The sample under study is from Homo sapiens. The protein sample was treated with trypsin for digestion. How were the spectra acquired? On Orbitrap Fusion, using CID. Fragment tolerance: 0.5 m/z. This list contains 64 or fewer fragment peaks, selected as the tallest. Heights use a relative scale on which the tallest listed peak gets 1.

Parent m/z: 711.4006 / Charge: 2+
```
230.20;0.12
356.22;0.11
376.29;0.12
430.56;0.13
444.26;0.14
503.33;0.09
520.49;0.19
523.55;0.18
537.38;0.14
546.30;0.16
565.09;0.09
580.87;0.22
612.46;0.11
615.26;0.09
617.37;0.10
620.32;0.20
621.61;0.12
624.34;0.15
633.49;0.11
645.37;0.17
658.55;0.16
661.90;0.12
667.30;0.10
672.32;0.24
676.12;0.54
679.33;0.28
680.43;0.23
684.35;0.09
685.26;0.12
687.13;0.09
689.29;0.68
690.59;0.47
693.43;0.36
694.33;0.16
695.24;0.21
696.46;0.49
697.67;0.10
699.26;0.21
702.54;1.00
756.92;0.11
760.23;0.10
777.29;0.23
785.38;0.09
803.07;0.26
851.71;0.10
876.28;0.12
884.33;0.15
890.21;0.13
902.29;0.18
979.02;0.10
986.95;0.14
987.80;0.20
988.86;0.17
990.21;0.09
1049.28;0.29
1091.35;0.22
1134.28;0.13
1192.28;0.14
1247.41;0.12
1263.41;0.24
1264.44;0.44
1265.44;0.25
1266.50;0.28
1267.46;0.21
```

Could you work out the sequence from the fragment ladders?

A precursor at m/z 711.4006 with charge 2+ means a neutral mass of 1420.787 Da.

y ions: C-terminus first, starting mass water plus a proton (19.018):
y 777.29: +758.27 = a gap, not read here
y 876.28: +98.99 = V
y 990.21: +113.93 = N
y 1091.35: +101.14 = T
Going from the last y ion to the whole peptide (MH+): 330.44 = T with the terminal +229.16

b series from the N-terminal end, starting value H+ (1.007):
b 645.37: +644.36 = a gap, not read here
b 803.07: +157.70 = a gap, perhaps A + S, or G + T
b 902.29: +99.22 = V
b 1049.28: +146.99 = F
b 1247.41: +198.13 = a gap, perhaps P + T, or V + V
Going from the last b ion to the whole peptide (MH+ minus water): 156.37 = R

That gives [TMT6plex]-TTNV(157.70 Da)VF(198.13 Da)R; these steps do not settle the rest.

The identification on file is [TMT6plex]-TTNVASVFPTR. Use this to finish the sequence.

157.70: AS, 158.069 by calculation
198.13: PT, 198.100 by calculation
Its calculated mass is 1420.788 Da, and the precursor gives 1420.787.

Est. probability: 0.99
Assignments: p-H2O++ (702.54), b8+ (1049.28), b6+ (803.07), y7+ (777.29), y10+ (1091.35), b5-NH3+ (699.26), b7+ (902.29), b4+ (645.37), b3+ or y10++ (546.30), b7-H2O+ (884.33), b10+ (1247.41), y8+ (876.28), y7-NH3+ (760.23), y9+ (990.21), b6-H2O+ (785.38)